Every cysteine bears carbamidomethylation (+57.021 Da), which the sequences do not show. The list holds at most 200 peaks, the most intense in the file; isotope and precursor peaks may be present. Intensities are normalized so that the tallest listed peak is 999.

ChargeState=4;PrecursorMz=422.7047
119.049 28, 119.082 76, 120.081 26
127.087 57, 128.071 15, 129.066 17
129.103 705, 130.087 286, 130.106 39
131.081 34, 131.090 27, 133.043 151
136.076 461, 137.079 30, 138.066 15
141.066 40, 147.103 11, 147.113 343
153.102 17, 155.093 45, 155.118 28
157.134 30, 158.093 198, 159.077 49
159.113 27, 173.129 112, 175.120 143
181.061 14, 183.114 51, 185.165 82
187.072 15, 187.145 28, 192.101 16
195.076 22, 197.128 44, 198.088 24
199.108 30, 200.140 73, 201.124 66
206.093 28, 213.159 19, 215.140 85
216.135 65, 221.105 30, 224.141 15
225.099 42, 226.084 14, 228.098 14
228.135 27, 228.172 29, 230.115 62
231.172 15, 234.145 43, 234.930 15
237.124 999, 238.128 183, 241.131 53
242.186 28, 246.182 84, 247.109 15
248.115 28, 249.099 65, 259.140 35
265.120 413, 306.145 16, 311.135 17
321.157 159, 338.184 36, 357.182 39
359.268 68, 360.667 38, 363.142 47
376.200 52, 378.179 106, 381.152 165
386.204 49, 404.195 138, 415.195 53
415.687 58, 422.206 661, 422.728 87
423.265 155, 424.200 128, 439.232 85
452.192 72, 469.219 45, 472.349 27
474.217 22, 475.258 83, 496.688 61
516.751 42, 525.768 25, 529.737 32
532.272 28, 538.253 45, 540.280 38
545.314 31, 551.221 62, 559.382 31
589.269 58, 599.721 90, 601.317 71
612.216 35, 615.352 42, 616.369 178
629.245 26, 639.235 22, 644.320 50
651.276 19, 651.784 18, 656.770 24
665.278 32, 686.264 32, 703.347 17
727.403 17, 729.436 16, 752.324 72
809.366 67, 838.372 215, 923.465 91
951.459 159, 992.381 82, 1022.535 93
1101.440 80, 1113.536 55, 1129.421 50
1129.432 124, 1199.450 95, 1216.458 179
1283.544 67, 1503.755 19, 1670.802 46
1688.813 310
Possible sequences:
* HQDACQHDHSILVK: very strong
Formula: C70H110N24O23S; Error: +0.0 ppm; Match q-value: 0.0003; Residues the ladder does not order: H1-D3, Q6-D8
Labelled peaks: 129.10 y1-H2O, 130.09 y1-NH3, 130.11 y1-H2O isotope, 131.09 y1-NH3 isotope, 133.04 immonium C(cam), 147.11 y1, 228.17 y2-H2O, 246.18 y2, 248.12 b2-H2O, 249.10 b2-NH3, 359.27 y3, 363.14 b3-H2O, 381.15 b3, 452.19 b4, 472.35 y4, 496.69 b8 2+, 559.38 y5, 599.72 b10-H2O 2+, 612.22 b5, 656.77 b11-NH3 2+, 665.28 b11 2+, 992.38 b8, 1129.42 b9, 1199.45 b10-NH3, 1216.46 b10

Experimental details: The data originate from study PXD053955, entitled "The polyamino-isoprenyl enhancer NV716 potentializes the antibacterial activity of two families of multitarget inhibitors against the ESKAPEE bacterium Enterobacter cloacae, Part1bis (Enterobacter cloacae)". The biological material was derived from Enterobacter cloacae. Protein digestion was performed with trypsin. Source instrument: Q Exactive Plus. Processing: isotope clusters collapsed and converted to charge 1; other peaks left as measured.